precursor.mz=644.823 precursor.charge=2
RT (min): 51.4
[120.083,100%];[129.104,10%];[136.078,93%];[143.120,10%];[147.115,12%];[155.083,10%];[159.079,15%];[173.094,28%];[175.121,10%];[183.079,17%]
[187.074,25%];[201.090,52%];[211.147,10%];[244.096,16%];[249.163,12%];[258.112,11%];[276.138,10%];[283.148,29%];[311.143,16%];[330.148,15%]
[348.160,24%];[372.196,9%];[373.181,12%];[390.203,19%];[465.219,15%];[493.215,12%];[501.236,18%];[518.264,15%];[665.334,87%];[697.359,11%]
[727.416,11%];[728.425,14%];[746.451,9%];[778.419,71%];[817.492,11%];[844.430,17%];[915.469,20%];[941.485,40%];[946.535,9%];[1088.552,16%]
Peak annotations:
mz,ion
147.115,y1
390.203,y3
518.264,y4
665.334,y5
778.419,y6
941.485,y7
1088.552,y8
201.090,b2
348.160,b3
129.104,y1-H2O
372.196,y3-H2O
373.181,y3-NH3
501.236,y4-NH3
183.079,b2-H2O
330.148,b3-H2O
493.215,b4-H2O
173.094,a2
244.096,internal-QD
276.138,internal-FQ
283.148,internal-FY-CO
311.143,internal-FY
120.083,Imm-F
136.078,Imm-Y
Suggested sequence: EAFYIFQQDK
Match probability: 0.99
Competing matches: -
Modified residues: none
Monoisotopic mass: 1287.6136 Da
Matched intensity: 77%
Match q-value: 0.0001

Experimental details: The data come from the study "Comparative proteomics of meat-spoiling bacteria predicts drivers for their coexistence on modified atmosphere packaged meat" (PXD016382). Recorded for this sample: material: bacterial cells; medium: meat simulation medium; time: exponential growth phase. Digestion protease: trypsin. These are HCD spectra acquired on Q Exactive HF-X.